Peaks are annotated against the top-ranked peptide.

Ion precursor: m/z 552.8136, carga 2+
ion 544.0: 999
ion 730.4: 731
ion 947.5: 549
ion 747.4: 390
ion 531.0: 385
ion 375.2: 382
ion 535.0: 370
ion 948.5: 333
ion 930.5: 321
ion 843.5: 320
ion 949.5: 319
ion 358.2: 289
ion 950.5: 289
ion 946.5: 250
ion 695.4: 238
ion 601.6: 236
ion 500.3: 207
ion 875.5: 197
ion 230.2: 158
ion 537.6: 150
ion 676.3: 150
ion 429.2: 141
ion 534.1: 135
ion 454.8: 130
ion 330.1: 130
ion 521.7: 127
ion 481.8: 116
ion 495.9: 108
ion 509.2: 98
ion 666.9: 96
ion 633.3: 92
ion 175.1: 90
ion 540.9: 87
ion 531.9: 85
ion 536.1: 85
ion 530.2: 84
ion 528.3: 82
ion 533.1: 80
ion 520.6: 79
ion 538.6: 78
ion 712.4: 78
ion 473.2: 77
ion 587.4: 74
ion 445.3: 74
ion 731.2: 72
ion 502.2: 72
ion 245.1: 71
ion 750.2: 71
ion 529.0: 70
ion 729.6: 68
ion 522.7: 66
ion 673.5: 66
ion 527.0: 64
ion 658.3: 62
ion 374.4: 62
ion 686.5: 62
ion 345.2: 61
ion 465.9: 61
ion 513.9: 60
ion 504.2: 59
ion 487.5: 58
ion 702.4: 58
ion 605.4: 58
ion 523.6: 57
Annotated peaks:
* 175.1 = y(1)
* 375.2 = y(3)
* 504.2 = y(4)
* 605.4 = y(5)
* 676.3 = y(6)
* 747.4 = y(7)
* 374.4 = y(7)^2
* 358.2 = b(1)
* 429.2 = b(2)
* 500.3 = b(3)
* 730.4 = b(5)
* 843.5 = b(6)
* 930.5 = b(7)
* 245.1 = y(2)-NH3
* 587.4 = y(5)-H2O
* 658.3 = y(6)-H2O
* 712.4 = b(5)-H2O
* 330.1 = a(1)
* 702.4 = a(5)
* 544.0 = parent-H2O^2
* 731.2 = b(5) M+1
First choice: [+229.1629]-QAATELSR (confident, 99%)
PTMs: a TMT 6/10/11-plex tag on the N-terminus
Matched intensity: 44%
Backbone bonds with an ion: 7 of 7
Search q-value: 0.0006
Species: Mus musculus
Precursor neutral mass: 1103.613 Da

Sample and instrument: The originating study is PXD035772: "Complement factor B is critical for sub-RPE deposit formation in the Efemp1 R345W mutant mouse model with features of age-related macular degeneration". The material is from Mus musculus. Enzyme used for proteolysis: trypsin. Instrument and fragmentation method: Orbitrap Fusion Lumos, CID. Fragments were measured at unit resolution, so match them within 0.5 m/z.